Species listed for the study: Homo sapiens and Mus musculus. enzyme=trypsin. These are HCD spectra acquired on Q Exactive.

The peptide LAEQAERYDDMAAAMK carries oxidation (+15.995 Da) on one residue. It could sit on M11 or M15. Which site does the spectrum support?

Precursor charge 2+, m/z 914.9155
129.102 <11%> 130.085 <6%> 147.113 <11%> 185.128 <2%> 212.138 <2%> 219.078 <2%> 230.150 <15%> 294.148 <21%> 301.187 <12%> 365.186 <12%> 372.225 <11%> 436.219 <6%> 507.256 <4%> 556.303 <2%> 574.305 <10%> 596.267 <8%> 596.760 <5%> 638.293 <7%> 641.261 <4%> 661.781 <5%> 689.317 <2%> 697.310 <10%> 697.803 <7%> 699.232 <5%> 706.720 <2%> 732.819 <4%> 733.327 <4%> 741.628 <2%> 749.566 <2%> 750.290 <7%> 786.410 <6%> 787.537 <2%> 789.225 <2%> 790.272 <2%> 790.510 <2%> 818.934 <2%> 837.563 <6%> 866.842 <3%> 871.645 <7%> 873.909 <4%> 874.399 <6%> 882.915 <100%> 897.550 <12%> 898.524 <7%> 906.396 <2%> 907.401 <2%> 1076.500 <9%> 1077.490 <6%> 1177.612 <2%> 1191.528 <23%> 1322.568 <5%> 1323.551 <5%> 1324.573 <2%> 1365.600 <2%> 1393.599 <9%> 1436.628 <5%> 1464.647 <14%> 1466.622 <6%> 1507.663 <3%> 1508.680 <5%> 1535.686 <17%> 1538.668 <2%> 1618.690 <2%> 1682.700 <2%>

The position is M15, as in LAEQAERYDDMAAAM[+15.9949]K. The observation of y2 at 294.148, b13 at 1464.647 and b14 at 1535.686 is consistent with M15 and inconsistent with M11.

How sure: 0.99
Peak annotations:
mz,ion
147.113,y1
294.148,y2
365.186,y3
436.219,y4
507.256,y5
638.293,y6
185.128,b2
1076.500,b9
1191.528,b10
596.267,b10^2
1322.568,b11
661.781,b11^2
1393.599,b12
697.310,b12^2
1464.647,b13
732.819,b13^2
1535.686,b14
1682.700,b15
129.102,y1-18
130.085,y1-17
230.150,y2-64
301.187,y3-64
372.225,y4-64
574.305,y6-64
1365.600,a12
882.915,parent-64^2
906.396,parent-17^2
733.327,b13^2 isotope